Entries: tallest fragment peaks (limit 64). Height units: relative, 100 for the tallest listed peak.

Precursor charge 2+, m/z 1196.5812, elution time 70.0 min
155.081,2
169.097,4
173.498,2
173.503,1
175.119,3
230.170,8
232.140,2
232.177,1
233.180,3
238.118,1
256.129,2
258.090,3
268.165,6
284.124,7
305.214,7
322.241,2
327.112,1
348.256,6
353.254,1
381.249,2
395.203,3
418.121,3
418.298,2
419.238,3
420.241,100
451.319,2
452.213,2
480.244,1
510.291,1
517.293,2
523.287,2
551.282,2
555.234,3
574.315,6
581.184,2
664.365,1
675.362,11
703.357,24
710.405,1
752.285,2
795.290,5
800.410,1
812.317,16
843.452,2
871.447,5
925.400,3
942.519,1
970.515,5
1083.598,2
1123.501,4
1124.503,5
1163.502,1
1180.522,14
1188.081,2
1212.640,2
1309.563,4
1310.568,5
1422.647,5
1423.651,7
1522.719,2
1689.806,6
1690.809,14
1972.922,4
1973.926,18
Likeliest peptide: [TMTpro]-DPGEPAVLEGPTLPC[Carbamidomethyl]C[Carbamidomethyl]YGR
Estimated confidence: 99%
Next best: none
Molecular formula: C97[13C]7H163N25[15N]2O33S2
Error: -1.9 ppm
Matched intensity: 80%
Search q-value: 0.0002
Species: Rattus norvegicus
Neutral mass: 2391.148 Da
Residues the ladder does not order: P11-T12, P14-C15
Ions assigned:
b1	420.241
b4	703.357
y6	812.317
y10	1180.522
a4	675.362
y12 M+1	1423.651
cleaved tag	305.214
internal PGE	284.124
b3	574.315
internal PAV	268.165
y15	1689.806
b6	871.447
y11 M+1	1310.568
y12	1422.647
y6-NH3	795.290
y9 M+1	1124.503
b7	970.515
y11	1309.563
internal PA	169.097
y18	1972.922
y9	1123.501
internal PC[Carbamidomethyl]C[Carbamidomethyl]	418.121
y1	175.119
y4	555.234
y7	925.400
internal PC[Carbamidomethyl]	258.090
y3	395.203
internal PGEPA	452.213
internal PAVL	381.249
b8	1083.598
internal PGEPAV	551.282
y2	232.140
b9	1212.640
internal PG	155.081
internal PC[Carbamidomethyl]C[Carbamidomethyl]Y	581.184
internal GPT	256.129
b2	517.293
a6	843.452
b5	800.410
internal GPT-H2O	238.118
y10-NH3	1163.502
internal PAVLE	510.291
a7	942.519

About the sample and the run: Material from Rattus norvegicus was analysed. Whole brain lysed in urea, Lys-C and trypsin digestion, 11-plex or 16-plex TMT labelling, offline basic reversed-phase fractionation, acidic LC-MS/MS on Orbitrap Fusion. Sample details: material: whole brain. The protease here was trypsin. The instrument in this experiment was Orbitrap Fusion; ions were fragmented by HCD.